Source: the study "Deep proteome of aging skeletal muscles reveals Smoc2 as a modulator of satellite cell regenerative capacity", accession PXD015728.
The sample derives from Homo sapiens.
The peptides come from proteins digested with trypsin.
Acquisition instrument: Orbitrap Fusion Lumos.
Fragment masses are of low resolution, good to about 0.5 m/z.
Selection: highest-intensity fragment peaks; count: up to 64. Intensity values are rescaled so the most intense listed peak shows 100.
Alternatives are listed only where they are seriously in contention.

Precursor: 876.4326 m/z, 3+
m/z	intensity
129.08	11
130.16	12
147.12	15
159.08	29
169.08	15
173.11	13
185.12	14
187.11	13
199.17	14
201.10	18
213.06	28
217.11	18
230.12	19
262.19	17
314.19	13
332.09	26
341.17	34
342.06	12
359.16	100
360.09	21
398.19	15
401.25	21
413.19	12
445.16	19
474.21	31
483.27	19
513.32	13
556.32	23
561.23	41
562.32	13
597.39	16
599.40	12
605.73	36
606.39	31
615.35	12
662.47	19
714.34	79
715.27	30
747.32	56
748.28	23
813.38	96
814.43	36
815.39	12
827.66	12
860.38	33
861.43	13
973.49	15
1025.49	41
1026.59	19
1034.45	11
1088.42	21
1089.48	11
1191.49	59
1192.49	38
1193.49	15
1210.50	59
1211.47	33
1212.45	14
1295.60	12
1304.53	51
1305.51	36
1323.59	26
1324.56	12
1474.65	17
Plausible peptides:
#1 IMRPTDVPDQGLLCDLLWSDPDK [very high]
Chemical formula: C115H183N29O37S2
Cleavages seen: 18 of 22
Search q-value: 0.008
Neutral mass: 2626.276 Da
Residues whose order the peaks leave open: I1-R3, P4-T5, P8-D9
Fragment ions:
147.12,y1
262.19,y2
359.16,y3
474.21,y4
561.23,y5
747.32,y6
860.38,y7
973.49,y8
1088.42,y9
1191.49,y10
1304.53,y11
1474.65,y13
401.25,b3
201.10,b3++
599.40,b5
714.34,b6
813.38,b7
1025.49,b9
513.32,b9++
1210.50,b11
605.73,b11++
1323.59,b12
662.47,b12++
1034.45,b18++
129.08,y1-H2O
341.17,y3-H2O
217.11,a2
159.08,immonium W
360.09,y3 isotope
562.32,y5 isotope
715.27,b6 isotope
748.28,y6 isotope
814.43,b7 isotope
861.43,y7 isotope
1026.59,b9 isotope
1089.48,y9 isotope
1192.49,y10 isotope
1211.47,b11 isotope
1305.51,y11 isotope
1324.56,b12 isotope